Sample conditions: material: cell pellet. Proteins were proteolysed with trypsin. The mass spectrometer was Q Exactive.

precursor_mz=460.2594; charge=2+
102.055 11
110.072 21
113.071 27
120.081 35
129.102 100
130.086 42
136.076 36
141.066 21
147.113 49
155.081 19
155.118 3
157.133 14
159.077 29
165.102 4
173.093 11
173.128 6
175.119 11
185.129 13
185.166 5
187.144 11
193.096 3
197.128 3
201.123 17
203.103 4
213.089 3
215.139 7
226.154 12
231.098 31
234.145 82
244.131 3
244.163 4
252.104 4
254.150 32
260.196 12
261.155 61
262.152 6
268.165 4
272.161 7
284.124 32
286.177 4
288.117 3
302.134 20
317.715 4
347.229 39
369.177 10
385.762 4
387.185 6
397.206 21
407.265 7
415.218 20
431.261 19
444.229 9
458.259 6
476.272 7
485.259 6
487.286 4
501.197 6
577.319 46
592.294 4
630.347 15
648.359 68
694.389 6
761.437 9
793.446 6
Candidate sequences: {"GTLATEISK": 0.99}
Modifications: none | Chemical formula: C39H70N10O15 | Bond coverage: 7 of 8 | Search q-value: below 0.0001 | Source protein: Adenylate kinase (adk, A0A0B7GTS1) | Protein positions: 14-22 | Residues the ladder does not order: G1-T2
Annotated peaks: 129.102 y1-H2O, 234.145 y2, 648.359 y6, 147.113 y1, 577.319 y5, 130.086 y1-NH3, 347.229 y3, 284.124 int(ATE-H2O), 254.150 b3-H2O, 159.077 b2, 141.066 b2-H2O, 302.134 int(ATE), 415.218 int(LATE), 630.347 y6-H2O, 102.055 imm(E), 761.437 y7, 272.161 b3, 476.272 y4, 458.259 y4-H2O, 286.177 int(TLA), 268.165 int(TLA-H2O), 244.163 a3